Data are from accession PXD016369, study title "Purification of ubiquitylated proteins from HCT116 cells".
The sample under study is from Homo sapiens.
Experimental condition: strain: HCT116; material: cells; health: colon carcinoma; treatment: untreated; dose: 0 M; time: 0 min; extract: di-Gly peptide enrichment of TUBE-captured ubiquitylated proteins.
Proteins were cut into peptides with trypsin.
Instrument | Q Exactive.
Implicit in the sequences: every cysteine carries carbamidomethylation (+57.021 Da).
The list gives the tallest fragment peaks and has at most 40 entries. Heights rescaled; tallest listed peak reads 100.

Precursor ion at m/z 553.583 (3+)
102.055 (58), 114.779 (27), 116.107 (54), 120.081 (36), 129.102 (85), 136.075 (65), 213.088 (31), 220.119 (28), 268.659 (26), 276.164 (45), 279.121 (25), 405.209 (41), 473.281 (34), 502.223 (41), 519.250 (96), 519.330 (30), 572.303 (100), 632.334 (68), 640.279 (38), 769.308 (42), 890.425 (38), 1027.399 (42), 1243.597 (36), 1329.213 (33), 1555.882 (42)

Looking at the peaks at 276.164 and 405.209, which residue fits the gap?
The residue mass of glutamate (E) is 129.043, which matches the gap of 129.045.

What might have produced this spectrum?
K[+114.0429]SM[+15.9949]YEEEINETR
Confidence in the match: 99%

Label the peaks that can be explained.
y_4 519.250, y_5 632.334, Y immonium 136.075, E immonium 102.055, y_2 276.164, b_7 1027.399, b_5 769.308, y_4-NH3 502.223, y_3 405.209, b_4 640.279, y_7 890.425

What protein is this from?
Lamin-B1 (LMNB1, P20700), residues 209 to 220.

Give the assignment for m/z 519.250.
Identity of m/z 519.250: y_4 - the last 4 residues (NETR), charge 1+.

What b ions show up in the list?
b4, b5 and b7.

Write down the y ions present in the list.
y2, y3, y4, y5 and y7.